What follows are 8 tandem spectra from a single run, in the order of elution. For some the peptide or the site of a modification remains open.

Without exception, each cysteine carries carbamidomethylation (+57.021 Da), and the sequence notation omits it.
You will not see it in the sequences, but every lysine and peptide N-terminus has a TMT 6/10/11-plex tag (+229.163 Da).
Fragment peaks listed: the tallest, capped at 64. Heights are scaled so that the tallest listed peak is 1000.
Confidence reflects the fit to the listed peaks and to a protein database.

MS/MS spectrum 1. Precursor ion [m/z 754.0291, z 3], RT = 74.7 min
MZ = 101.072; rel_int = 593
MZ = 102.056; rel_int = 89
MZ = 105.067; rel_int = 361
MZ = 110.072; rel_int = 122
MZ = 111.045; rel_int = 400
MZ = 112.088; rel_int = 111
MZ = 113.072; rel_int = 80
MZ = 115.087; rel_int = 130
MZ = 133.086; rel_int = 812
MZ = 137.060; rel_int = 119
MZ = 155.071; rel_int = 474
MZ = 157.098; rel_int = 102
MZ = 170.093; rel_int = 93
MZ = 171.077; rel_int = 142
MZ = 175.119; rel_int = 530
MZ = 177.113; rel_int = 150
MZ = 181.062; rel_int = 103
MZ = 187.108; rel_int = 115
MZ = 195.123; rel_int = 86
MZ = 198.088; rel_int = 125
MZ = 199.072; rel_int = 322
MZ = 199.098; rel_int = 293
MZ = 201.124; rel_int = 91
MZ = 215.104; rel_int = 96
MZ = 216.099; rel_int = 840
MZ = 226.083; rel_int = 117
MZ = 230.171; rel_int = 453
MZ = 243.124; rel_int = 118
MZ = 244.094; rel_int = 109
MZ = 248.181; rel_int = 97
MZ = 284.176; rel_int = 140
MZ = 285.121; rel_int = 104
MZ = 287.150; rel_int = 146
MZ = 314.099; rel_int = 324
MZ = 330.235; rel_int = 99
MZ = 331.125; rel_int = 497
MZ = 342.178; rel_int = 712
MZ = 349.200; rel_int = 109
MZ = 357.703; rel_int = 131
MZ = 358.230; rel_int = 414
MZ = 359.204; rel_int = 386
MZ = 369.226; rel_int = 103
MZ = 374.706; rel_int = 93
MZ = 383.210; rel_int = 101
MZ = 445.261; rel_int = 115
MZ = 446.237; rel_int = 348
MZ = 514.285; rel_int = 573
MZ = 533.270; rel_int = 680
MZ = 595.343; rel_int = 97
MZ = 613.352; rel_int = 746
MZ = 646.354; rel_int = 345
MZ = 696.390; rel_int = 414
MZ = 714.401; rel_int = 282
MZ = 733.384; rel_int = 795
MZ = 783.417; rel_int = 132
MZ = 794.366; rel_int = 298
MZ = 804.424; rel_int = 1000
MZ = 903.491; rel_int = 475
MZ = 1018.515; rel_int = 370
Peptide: QSS[+79.9663]VTSQSQDVASLSSPSR - good or QS[+79.9663]SVTSQSQDVASLSSPSR - speculative
Modifications: phosphorylation on S3; Calculated monoisotopic mass: 2259.0583 Da; Precursor error: +3.2 ppm
Peak assignments for the first candidate:
m/z 101.072: imm(Q)
m/z 112.088: imm(R-NH3)
m/z 175.119: y1
m/z 187.108: int DV-CO
m/z 198.088: int SQ-H2O
m/z 201.124: int VT
m/z 215.104: int DV
m/z 216.099: int SQ
m/z 230.171: intact tag
m/z 244.094: int QD
m/z 330.235: a1
m/z 331.125: int SQD
m/z 342.178: y3-NH3
m/z 358.230: b1
m/z 359.204: y3
m/z 445.261: b2
m/z 446.237: y4
m/z 514.285: b3-H3PO4
m/z 533.270: y5
m/z 613.352: b4-H3PO4
m/z 646.354: y6
m/z 714.401: b5-H3PO4
m/z 733.384: y7
m/z 794.366: b5-H2O
m/z 804.424: y8
m/z 903.491: y9
m/z 1018.515: y10

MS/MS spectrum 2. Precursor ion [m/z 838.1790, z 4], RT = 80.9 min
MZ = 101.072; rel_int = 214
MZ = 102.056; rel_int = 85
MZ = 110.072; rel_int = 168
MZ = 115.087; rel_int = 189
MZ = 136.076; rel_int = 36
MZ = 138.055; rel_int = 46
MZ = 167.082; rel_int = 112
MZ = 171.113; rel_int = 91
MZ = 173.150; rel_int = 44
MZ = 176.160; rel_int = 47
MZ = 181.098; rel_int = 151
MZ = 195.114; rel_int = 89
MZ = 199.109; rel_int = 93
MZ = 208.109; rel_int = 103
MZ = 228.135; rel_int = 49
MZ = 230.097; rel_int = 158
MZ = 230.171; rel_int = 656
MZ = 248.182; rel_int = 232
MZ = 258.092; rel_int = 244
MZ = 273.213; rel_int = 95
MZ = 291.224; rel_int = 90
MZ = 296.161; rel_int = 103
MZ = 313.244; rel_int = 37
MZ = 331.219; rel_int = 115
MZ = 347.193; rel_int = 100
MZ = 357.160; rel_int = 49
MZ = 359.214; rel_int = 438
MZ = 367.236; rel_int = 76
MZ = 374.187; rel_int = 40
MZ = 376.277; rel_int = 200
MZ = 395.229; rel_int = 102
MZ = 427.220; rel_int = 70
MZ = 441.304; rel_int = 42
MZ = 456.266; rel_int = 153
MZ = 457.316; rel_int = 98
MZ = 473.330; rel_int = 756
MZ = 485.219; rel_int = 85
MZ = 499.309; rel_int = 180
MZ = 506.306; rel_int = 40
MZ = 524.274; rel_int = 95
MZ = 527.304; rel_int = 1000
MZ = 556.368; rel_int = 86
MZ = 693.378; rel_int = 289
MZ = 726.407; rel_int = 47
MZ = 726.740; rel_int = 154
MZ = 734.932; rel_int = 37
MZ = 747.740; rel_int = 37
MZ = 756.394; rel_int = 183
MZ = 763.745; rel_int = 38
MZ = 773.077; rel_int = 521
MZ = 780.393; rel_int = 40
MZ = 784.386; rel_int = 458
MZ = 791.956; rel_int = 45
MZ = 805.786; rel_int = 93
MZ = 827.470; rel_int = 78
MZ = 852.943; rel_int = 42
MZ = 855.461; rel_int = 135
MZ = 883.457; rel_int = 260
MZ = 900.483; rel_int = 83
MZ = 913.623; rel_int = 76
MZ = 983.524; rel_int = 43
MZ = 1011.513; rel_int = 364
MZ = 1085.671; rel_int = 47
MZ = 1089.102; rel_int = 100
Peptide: EPAPCVQPPTVEANAM[+15.9949]QTGDKT[+79.9663]PK - firm
Modifications: oxidation on M16 and phosphorylation on T22; Calculated monoisotopic mass: 3348.6704 Da; Precursor error: +4.9 ppm
Peak assignments:
m/z 101.072: imm(Q)
m/z 102.056: imm(E)
m/z 171.113: int PT-CO
m/z 181.098: int PT-H2O
m/z 195.114: int PP
m/z 199.109: int PT
m/z 228.135: int VQ
m/z 230.097: int PC-CO
m/z 230.171: intact tag
m/z 258.092: int PC
m/z 296.161: int PPT
m/z 331.219: a1
m/z 357.160: int PCV
m/z 359.214: b1
m/z 376.277: y1
m/z 395.229: int PPTV
m/z 427.220: int PTVE
m/z 456.266: b2
m/z 457.316: y4-H3PO4++
m/z 473.330: y2
m/z 485.219: int PCVQ
m/z 499.309: a3
m/z 506.306: y4++
m/z 524.274: int PPTVE
m/z 527.304: b3
m/z 556.368: y3-H3PO4
m/z 756.394: a5
m/z 784.386: b5
m/z 855.461: a6
m/z 883.457: b6
m/z 913.623: y4-H3PO4
m/z 983.524: a7
m/z 1011.513: b7
m/z 1085.671: y6-H3PO4

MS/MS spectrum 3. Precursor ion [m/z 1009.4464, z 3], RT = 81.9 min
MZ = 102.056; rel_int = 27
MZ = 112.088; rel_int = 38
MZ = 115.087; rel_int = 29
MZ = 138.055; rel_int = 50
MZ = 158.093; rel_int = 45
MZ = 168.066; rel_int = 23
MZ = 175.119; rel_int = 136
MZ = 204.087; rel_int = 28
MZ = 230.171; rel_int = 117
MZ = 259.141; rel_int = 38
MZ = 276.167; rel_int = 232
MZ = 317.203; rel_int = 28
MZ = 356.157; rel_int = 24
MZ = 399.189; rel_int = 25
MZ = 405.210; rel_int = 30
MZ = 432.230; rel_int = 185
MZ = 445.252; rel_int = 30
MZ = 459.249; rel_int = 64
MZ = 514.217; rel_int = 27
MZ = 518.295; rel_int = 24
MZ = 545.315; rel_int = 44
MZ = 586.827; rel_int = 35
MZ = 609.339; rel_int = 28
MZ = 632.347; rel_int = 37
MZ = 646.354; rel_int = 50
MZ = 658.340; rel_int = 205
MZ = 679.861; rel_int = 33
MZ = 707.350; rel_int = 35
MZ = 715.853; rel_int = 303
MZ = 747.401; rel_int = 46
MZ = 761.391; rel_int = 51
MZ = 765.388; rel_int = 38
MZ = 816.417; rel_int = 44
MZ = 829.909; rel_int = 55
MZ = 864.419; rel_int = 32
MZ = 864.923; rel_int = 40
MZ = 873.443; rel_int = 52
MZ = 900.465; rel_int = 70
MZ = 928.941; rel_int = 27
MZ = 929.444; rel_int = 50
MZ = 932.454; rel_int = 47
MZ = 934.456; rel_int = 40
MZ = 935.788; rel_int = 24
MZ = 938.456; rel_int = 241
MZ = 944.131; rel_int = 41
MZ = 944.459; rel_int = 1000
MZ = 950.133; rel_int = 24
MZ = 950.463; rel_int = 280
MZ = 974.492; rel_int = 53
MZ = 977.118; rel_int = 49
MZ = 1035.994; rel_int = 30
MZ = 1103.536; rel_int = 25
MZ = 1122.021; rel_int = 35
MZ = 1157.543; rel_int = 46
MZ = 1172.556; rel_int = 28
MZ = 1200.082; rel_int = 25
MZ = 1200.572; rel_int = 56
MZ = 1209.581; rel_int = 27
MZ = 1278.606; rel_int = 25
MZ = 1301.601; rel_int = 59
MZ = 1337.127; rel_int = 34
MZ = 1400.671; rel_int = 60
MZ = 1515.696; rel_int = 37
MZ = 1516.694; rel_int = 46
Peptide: SDISERPSVDDVES[+79.9663]ETGS[+79.9663]TGALETR - good
Modifications: phosphorylation on S14 and phosphorylation on S18; Calculated monoisotopic mass: 3025.3005 Da; Precursor error: +5.6 ppm
Peak assignments:
m/z 102.056: imm(E)
m/z 112.088: imm(R-NH3)
m/z 158.093: y1-NH3
m/z 175.119: y1
m/z 230.171: intact tag
m/z 259.141: y2-NH3
m/z 276.167: y2
m/z 317.203: b1
m/z 399.189: int PSVD
m/z 405.210: y3
m/z 432.230: b2
m/z 459.249: b6++
m/z 514.217: int PSVDD
m/z 518.295: y4
m/z 545.315: b3
m/z 632.347: b4
m/z 646.354: y6
m/z 658.340: b10++
m/z 715.853: b11++
m/z 747.401: y7
m/z 761.391: b5
m/z 765.388: b12++
m/z 816.417: y8-H3PO4
m/z 829.909: b13++
m/z 864.419: b14-H3PO4++
m/z 864.923: b14-H3PO4++ iso1
m/z 873.443: y9-H3PO4
m/z 900.465: b6-NH3
m/z 928.941: b15-H3PO4++
m/z 929.444: b15-H3PO4++ iso1
m/z 974.492: y10-H3PO4
m/z 1103.536: y11-H3PO4

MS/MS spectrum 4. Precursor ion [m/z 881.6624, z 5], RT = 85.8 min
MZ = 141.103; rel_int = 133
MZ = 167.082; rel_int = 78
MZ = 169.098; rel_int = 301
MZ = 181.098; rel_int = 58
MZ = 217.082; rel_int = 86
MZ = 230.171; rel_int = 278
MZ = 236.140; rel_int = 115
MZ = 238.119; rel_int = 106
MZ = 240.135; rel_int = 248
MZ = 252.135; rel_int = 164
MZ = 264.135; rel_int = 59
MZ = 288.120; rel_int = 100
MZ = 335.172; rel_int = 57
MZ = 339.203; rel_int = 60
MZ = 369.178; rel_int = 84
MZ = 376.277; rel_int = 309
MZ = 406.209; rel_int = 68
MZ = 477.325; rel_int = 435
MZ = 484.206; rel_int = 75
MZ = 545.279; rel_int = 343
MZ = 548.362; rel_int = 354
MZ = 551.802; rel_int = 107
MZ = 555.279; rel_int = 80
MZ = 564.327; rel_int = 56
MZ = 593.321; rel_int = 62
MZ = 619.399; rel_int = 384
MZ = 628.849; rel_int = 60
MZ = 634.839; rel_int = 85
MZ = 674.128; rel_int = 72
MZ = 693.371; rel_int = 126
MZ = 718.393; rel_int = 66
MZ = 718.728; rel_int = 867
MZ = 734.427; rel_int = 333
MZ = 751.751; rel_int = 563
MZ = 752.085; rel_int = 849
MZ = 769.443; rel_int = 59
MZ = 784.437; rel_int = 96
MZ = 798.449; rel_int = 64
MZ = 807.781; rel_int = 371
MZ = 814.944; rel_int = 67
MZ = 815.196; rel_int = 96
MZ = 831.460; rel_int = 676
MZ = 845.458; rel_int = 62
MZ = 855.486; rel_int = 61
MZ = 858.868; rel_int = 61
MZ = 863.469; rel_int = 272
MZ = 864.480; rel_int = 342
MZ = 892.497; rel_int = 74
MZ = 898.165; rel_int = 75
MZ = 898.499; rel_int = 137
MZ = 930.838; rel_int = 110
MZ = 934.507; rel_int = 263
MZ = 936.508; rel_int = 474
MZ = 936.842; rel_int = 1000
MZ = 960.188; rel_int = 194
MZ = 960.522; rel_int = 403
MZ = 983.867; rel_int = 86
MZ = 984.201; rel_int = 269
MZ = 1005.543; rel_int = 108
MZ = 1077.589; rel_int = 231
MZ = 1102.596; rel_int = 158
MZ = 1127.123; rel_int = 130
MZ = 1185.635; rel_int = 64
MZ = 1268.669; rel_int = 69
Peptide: AEDGPAKEEPKQADVPAAVTDAAATT[+79.9663]PAAEDAATK - good or AEDGPAKEEPKQADVPAAVT[+79.9663]DAAATTPAAEDAATK - speculative
Modifications: phosphorylation on T26; Calculated monoisotopic mass: 4403.2557 Da; Precursor error: +4.5 ppm
Peak assignments for the first candidate:
m/z 141.103: int PA-CO
m/z 169.098: int PA
m/z 217.082: int TD
m/z 230.171: intact tag
m/z 240.135: int PAA
m/z 288.120: int TDA
m/z 339.203: int VPAA
m/z 369.178: int PAAE
m/z 376.277: y1
m/z 477.325: y2
m/z 484.206: int PAAED
m/z 545.279: b3
m/z 548.362: y3
m/z 551.802: y9++
m/z 555.279: int PAAVTD
m/z 564.327: b7++
m/z 593.321: y10-H3PO4++
m/z 619.399: y4
m/z 628.849: b8++
m/z 693.371: b9++
m/z 718.728: b14+++
m/z 734.427: y5
m/z 751.751: b15+++
m/z 752.085: b15+++ iso1
m/z 769.443: int PKQAD
m/z 784.437: int PAKEE
m/z 807.781: b17+++
m/z 831.460: b18+++
m/z 845.458: y6-H2O
m/z 863.469: y6
m/z 864.480: b19+++
m/z 898.165: b20+++
m/z 898.499: b20+++ iso1
m/z 934.507: y7
m/z 936.508: b21+++
m/z 936.842: b21+++ iso1
m/z 960.188: b22+++
m/z 960.522: b22+++ iso1
m/z 983.867: b23+++
m/z 984.201: b23+++ iso1
m/z 1005.543: y8
m/z 1077.589: b14++
m/z 1102.596: y9
m/z 1127.123: b15++
m/z 1185.635: y10-H3PO4

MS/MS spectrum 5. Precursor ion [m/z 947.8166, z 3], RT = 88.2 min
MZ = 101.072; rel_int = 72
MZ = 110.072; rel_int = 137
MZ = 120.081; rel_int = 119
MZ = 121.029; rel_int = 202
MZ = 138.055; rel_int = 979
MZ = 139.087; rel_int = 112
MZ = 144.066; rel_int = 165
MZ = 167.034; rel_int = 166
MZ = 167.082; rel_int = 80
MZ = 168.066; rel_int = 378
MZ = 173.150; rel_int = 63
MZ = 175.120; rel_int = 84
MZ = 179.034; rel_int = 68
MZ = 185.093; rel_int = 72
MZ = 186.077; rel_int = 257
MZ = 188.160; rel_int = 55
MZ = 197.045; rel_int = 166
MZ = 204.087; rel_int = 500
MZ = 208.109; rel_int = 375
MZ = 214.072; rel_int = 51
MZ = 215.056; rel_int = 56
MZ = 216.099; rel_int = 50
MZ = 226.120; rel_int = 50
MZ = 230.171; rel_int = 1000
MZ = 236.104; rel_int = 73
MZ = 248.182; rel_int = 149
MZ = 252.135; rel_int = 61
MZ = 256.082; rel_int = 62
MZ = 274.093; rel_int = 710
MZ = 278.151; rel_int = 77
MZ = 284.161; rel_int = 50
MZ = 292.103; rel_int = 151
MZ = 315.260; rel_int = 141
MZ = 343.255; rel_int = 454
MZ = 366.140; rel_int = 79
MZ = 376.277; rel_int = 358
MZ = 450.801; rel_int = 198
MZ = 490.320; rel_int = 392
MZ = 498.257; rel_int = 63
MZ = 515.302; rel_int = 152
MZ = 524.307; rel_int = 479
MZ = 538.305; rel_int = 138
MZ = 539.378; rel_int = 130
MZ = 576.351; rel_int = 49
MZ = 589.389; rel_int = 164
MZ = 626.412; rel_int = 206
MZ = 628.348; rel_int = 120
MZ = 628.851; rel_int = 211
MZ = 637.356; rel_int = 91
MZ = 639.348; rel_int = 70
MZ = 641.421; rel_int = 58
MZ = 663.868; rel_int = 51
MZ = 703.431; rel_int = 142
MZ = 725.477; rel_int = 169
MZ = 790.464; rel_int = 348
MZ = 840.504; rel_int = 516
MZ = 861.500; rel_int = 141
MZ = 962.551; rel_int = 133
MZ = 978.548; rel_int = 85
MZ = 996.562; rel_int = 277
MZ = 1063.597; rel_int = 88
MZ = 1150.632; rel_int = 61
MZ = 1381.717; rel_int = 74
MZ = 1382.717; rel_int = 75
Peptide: LPVSVDSS[+79.9663]PPTAGSSSTTASNVNK - fair or LPVSVDS[+79.9663]SPPTAGSSSTTASNVNK - speculative
Peak assignments for the first candidate:
m/z 216.099: int AGS
m/z 230.171: intact tag
m/z 284.161: int PVS
m/z 315.260: a1
m/z 343.255: b1
m/z 376.277: y1
m/z 490.320: y2
m/z 498.257: int PVSVD
m/z 539.378: b3
m/z 589.389: y3
m/z 626.412: b4
m/z 703.431: y4
m/z 725.477: b5
m/z 790.464: y5
m/z 840.504: b6
m/z 861.500: y6
m/z 962.551: y7
m/z 996.562: b8-H3PO4
m/z 1063.597: y8
m/z 1150.632: y9
m/z 1381.717: y12
m/z 1382.717: y12 iso1

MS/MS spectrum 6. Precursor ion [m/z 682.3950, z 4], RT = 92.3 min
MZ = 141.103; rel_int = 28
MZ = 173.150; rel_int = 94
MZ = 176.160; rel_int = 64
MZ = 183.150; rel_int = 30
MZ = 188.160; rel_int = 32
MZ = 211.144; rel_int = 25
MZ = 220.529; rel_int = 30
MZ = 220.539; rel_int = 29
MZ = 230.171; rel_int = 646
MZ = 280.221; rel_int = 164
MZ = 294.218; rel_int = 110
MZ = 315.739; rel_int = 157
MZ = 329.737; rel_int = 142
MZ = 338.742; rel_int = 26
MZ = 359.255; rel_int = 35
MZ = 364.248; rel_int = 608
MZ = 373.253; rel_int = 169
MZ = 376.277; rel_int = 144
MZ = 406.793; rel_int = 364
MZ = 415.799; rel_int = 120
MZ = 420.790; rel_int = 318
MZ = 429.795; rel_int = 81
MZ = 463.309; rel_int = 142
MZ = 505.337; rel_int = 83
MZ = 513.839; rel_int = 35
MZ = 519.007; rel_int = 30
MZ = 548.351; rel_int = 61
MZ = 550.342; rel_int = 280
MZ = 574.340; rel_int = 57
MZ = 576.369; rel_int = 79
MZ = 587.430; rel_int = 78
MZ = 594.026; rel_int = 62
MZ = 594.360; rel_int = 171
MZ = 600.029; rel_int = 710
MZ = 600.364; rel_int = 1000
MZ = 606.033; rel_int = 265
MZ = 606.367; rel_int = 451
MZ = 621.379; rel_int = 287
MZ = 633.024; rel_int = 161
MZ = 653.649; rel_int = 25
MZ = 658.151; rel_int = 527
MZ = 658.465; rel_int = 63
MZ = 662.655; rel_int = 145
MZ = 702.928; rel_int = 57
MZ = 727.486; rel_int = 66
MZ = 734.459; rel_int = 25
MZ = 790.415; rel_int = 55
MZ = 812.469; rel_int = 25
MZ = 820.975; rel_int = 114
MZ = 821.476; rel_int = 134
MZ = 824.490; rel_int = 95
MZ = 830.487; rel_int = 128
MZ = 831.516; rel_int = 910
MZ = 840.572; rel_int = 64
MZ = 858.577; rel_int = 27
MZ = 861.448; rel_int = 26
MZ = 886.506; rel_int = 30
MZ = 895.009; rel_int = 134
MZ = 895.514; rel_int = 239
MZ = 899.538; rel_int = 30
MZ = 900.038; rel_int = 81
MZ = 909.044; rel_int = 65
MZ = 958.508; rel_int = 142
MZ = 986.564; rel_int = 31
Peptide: KAS[+79.9663]LPASEKTDPLASSK - good or KASLPAS[+79.9663]EKTDPLASSK - speculative
Modifications: phosphorylation on S3; Calculated monoisotopic mass: 2725.5438 Da; Precursor error: +2.6 ppm
Peak assignments for the first candidate:
m/z 230.171: intact tag
m/z 294.218: b1++
m/z 329.737: b2++
m/z 364.248: b3-H3PO4++
m/z 376.277: y1
m/z 420.790: b4-H3PO4++
m/z 463.309: y2
m/z 548.351: b7-H3PO4++
m/z 550.342: y3
m/z 574.340: int SEK
m/z 587.430: b1
m/z 621.379: y4
m/z 658.465: b2
m/z 702.928: y9++
m/z 727.486: b3-H3PO4
m/z 734.459: y5
m/z 831.516: y6
m/z 840.572: b4-H3PO4
m/z 886.506: y13-NH3++
m/z 895.009: y13++
m/z 895.514: y13++ iso1
m/z 899.538: b11-H3PO4++

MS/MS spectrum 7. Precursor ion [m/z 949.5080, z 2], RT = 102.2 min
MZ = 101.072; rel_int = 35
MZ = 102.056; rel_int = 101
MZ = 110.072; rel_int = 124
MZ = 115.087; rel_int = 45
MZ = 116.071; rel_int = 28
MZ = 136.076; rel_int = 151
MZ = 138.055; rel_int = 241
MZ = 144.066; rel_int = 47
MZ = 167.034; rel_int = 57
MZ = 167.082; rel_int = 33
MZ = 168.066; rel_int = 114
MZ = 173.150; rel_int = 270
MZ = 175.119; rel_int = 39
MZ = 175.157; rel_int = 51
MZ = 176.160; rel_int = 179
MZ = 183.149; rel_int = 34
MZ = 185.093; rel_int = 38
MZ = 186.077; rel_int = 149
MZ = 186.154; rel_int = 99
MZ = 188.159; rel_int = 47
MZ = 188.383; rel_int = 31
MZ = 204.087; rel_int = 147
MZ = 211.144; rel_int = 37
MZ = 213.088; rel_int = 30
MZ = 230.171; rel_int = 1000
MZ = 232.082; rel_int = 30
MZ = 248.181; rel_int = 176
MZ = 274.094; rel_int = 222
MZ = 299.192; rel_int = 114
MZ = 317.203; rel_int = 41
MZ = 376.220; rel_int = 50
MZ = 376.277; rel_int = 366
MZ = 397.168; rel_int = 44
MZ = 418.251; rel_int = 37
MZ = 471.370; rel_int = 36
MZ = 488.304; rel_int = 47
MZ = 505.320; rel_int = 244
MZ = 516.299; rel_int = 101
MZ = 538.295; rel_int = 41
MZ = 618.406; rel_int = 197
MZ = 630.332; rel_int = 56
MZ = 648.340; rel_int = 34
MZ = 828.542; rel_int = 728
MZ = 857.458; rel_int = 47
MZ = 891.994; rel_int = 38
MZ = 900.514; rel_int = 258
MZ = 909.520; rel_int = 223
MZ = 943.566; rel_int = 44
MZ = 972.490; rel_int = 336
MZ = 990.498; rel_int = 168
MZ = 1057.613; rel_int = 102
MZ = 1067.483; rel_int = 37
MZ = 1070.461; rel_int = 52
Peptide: STT[+79.9663]ELNDPLIEK - good or S[+79.9663]TTELNDPLIEK - speculative
Modifications: phosphorylation on T3; Calculated monoisotopic mass: 1896.9851 Da; Precursor error: +8.6 ppm
Peak assignments for the first candidate:
m/z 102.056: imm(E)
m/z 230.171: intact tag
m/z 317.203: b1
m/z 376.277: y1
m/z 418.251: b2
m/z 505.320: y2
m/z 618.406: y3
m/z 630.332: b4-H3PO4
m/z 828.542: y5
m/z 857.458: b6-H3PO4
m/z 900.514: precursor-H3PO4++
m/z 943.566: y6
m/z 972.490: b7-H3PO4
m/z 1057.613: y7
m/z 1070.461: b7

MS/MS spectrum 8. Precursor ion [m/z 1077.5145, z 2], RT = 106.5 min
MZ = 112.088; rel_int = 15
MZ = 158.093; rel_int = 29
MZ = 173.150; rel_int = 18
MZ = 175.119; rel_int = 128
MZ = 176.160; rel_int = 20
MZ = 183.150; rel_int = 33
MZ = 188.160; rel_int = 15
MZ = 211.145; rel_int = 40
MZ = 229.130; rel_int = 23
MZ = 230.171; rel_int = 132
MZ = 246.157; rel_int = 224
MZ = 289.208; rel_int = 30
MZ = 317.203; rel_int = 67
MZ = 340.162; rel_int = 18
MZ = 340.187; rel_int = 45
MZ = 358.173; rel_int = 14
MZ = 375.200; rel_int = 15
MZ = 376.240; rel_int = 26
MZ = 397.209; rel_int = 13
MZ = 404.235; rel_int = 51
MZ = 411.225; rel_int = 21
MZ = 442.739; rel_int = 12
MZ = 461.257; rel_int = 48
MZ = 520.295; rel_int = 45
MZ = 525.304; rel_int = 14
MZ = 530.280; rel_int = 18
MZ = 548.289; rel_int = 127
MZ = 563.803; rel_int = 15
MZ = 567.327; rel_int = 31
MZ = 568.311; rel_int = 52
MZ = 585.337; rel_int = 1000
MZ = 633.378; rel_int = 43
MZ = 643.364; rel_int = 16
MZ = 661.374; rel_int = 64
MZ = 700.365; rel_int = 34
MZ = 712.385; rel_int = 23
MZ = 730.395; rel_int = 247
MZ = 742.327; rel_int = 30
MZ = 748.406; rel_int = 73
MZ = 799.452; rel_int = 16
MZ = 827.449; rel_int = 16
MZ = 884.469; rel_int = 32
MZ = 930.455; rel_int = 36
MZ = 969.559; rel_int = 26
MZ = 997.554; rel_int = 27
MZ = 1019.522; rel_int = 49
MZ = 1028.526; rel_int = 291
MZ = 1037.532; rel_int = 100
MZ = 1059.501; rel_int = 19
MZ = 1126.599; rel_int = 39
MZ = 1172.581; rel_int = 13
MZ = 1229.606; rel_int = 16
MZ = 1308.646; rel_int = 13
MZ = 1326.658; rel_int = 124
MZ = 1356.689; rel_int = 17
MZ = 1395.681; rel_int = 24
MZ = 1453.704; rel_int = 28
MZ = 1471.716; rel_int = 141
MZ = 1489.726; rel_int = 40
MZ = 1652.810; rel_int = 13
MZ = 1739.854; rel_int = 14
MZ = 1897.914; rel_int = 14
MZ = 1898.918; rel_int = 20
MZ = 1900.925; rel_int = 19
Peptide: SSGSLS[+79.9663]PGLETEDPLEAR - firm
Modifications: phosphorylation on S6; Calculated monoisotopic mass: 2153.0092 Da; Precursor error: +2.4 ppm
Peak assignments:
m/z 112.088: imm(R-NH3)
m/z 158.093: y1-NH3
m/z 175.119: y1
m/z 183.150: int PL-CO
m/z 211.145: int PL
m/z 229.130: y2-NH3
m/z 230.171: intact tag
m/z 246.157: y2
m/z 289.208: a1
m/z 317.203: b1
m/z 340.187: int PLE
m/z 358.173: y3-NH3
m/z 375.200: y3
m/z 376.240: a2
m/z 397.209: int PGLE
m/z 404.235: b2
m/z 411.225: int PLEA
m/z 461.257: b3
m/z 520.295: a4
m/z 530.280: b4-H2O
m/z 548.289: b4
m/z 567.327: y5-H2O
m/z 568.311: y5-NH3
m/z 585.337: y5
m/z 633.378: a5
m/z 643.364: b5-H2O
m/z 661.374: b5
m/z 700.365: y6
m/z 730.395: b6-H3PO4
m/z 827.449: b7-H3PO4
m/z 884.469: b8-H3PO4
m/z 930.455: y8
m/z 997.554: b9-H3PO4
m/z 1028.526: precursor-H3PO4++
m/z 1059.501: y9
m/z 1126.599: b10-H3PO4
m/z 1172.581: y10
m/z 1229.606: y11
m/z 1308.646: y12-H2O
m/z 1326.658: y12
m/z 1356.689: b12-H3PO4
m/z 1395.681: y13-H3PO4
m/z 1471.716: b13-H3PO4
m/z 1652.810: y16-H3PO4
m/z 1739.854: y17-H3PO4

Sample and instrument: Taxonomy: Mus musculus. Sample conditions: method: TMT labelled, phosphopeptide enrichment, LC-MS/MS. Protease used: trypsin. Which fragmentation method? HCD.